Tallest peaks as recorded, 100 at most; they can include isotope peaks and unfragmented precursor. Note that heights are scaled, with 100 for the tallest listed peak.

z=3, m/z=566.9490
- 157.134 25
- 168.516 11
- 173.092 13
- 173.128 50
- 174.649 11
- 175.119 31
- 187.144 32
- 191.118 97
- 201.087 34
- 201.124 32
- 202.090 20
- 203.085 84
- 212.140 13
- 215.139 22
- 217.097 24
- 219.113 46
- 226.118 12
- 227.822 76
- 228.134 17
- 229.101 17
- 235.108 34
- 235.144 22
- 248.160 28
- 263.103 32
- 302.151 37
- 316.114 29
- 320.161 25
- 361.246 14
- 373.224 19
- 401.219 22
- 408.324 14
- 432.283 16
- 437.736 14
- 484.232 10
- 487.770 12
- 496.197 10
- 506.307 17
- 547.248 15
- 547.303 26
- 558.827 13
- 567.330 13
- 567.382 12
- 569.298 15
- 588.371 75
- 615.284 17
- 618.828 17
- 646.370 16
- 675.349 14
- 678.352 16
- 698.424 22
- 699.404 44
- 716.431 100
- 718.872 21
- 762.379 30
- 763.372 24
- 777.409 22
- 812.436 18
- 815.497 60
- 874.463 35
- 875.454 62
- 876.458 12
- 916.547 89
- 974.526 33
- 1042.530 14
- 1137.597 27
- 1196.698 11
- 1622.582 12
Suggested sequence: FDAEVYVLSKEEGGR, 99%
PTMs: none; Chemical formula: C75H115N19O26; Calculated mass: 1697.8261 Da; Precursor neutral mass: 1697.825 Da; Order not fixed by the main ion series: F1-D2, A3-E4, E11-G14
Assignments: 175.119 [y1]; 547.248 [y5]; 675.349 [y6]; 762.379 [y7]; 875.454 [y8]; 974.526 [y9]; 487.770 [y9^2]; 1137.597 [y10]; 569.298 [y10^2]; 618.828 [y11^2]; 718.872 [y13^2]; 263.103 [b2]; 235.108 [a2]; 876.458 [y8 iso1]
Probably co-isolated: AFTVQGVALTK (2+, m/z 567.83): 219.113 [b2]; 248.160 [y2]; 320.161 [b3]; 361.246 [y3]; 432.283 [y4]; 588.371 [y6]; 716.431 [y7]; 815.497 [y8]; 916.547 [y9]

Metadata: Digestion enzyme: trypsin. The measurements were made on Orbitrap Exploris 240.